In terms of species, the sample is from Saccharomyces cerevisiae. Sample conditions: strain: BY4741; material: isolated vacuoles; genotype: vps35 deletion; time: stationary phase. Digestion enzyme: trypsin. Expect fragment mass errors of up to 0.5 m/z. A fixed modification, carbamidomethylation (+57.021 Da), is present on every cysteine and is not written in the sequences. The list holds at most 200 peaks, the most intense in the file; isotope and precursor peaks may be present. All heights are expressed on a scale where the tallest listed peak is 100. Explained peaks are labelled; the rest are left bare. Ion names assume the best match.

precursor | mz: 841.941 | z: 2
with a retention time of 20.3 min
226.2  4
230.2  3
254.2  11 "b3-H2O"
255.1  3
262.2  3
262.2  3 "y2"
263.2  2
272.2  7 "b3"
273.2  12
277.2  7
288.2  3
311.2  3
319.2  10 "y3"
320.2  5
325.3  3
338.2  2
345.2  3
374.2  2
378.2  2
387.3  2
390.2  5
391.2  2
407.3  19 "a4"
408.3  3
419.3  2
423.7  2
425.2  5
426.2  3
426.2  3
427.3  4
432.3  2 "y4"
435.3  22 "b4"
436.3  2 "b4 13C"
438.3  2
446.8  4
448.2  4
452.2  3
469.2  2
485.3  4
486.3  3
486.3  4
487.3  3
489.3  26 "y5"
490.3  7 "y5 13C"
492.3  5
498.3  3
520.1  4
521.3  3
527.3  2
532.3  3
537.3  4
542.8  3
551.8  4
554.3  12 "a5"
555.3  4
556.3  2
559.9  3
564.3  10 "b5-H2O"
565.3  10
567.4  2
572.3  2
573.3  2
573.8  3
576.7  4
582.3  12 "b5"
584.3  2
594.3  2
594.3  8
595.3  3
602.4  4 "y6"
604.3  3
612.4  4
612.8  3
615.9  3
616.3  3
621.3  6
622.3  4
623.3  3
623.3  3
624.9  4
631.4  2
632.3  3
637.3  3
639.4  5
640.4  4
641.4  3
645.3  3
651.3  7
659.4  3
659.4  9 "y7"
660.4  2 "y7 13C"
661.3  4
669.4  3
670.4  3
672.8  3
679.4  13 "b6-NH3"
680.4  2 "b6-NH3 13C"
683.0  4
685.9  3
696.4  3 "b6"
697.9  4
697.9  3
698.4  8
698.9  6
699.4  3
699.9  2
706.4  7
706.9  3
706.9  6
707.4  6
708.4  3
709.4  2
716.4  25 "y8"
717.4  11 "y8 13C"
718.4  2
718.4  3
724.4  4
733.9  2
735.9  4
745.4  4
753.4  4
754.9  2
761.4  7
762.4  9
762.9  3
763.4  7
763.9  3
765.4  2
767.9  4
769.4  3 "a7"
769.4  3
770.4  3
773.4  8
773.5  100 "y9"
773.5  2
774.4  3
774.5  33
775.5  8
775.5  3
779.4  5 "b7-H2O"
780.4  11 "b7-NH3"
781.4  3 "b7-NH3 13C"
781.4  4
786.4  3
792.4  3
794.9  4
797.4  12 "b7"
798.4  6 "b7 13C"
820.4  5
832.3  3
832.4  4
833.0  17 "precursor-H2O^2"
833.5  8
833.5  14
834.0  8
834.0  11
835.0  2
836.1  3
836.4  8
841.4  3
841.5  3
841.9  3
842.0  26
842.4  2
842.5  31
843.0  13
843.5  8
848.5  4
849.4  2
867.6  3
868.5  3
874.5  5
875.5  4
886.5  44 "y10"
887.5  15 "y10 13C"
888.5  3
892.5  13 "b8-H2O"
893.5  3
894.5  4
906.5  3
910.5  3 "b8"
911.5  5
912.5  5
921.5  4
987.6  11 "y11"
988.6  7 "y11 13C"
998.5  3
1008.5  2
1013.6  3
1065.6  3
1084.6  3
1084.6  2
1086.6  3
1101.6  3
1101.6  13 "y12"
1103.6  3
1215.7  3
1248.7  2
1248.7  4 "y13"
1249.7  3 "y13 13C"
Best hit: GTIYFNTIGGGIGIGDK
How sure: very high
Modified residues: none
Calculated monoisotopic mass: 1681.8675 Da
Matched intensity: 41%
Cleavages seen: 13 of 16
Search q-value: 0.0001
Neutral mass: 1681.867 Da
Order not fixed by the main ion series: G1-I3, D16-K17